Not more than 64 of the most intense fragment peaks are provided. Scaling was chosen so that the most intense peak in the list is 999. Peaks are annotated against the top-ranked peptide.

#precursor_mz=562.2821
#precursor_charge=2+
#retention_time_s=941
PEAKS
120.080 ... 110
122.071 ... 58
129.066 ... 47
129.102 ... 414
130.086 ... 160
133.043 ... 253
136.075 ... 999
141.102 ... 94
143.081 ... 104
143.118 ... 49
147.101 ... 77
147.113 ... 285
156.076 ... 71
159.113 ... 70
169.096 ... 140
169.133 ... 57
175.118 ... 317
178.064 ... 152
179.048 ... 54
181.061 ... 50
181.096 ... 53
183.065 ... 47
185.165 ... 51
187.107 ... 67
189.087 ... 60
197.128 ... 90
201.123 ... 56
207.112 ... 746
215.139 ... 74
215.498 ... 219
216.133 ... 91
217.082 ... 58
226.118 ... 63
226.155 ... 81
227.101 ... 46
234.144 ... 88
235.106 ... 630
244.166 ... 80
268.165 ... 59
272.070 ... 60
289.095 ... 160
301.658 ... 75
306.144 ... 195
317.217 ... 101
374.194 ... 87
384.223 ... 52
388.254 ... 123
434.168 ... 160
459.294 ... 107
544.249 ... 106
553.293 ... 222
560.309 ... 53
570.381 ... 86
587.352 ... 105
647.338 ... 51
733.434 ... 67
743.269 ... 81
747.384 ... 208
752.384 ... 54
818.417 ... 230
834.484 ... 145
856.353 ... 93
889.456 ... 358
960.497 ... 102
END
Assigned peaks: 147.113 -> y1, 317.217 -> y3, 388.254 -> y4, 459.294 -> y5, 587.352 -> y6, 747.384 -> y7, 374.194 -> y7(2+), 818.417 -> y8, 889.456 -> y9, 960.497 -> y10, 235.106 -> b2, 306.144 -> b3, 129.102 -> y1-18, 130.086 -> y1-17, 207.112 -> a2, 129.066 -> int(AG), 143.081 -> int(AA), 289.095 -> int(C[Carbamidomethyl]Q), 133.043 -> imm C(cam), 136.075 -> imm Y
Peptide call: YAAAC[Carbamidomethyl]QAAGIK
Match confidence: firm, 99%
Matched intensity: 58%; Bonds covered: 9 of 10; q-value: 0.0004; Precursor neutral mass: 1122.550 Da; Order not fixed by the main ion series: G9-I10

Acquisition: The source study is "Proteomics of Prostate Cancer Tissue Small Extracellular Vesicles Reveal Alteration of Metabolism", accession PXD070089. The analysed material came from Mus musculus. Experimental condition: material: prostate tissue small extracellular vesicles; extract: ultracentrifugation with iodixanol density cushion. For digestion, trypsin was used. Measured on Q Exactive HF (HCD).